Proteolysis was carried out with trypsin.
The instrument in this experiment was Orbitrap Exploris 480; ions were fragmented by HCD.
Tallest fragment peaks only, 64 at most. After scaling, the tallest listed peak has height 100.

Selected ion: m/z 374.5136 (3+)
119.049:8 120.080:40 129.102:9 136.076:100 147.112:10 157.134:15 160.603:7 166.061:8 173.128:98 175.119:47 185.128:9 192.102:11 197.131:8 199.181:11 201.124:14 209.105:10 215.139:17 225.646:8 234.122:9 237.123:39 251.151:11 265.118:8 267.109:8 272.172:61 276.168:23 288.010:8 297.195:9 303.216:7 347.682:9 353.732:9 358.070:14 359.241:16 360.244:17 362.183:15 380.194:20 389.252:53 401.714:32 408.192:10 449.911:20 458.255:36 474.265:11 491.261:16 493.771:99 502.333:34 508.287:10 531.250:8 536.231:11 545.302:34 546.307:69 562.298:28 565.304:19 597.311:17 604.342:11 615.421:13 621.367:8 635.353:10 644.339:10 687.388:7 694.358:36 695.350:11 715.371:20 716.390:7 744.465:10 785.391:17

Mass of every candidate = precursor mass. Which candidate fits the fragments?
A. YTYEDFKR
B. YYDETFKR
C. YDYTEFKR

A

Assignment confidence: high
Peak assignments: imm. F at 120.080, imm. Y at 136.076, y1 at 175.119, y3 2+ at 225.646, a2 at 237.123, b2 at 265.118, y2 at 303.216, y5 2+ at 347.682, y4 at 565.304, y5 at 694.358
Probable second peptide in the scan: KLHELIITR/3 at m/z 374.90, with y2 at 276.168, y3 at 389.252, b4 at 508.287, y5 at 615.421, y6 at 744.465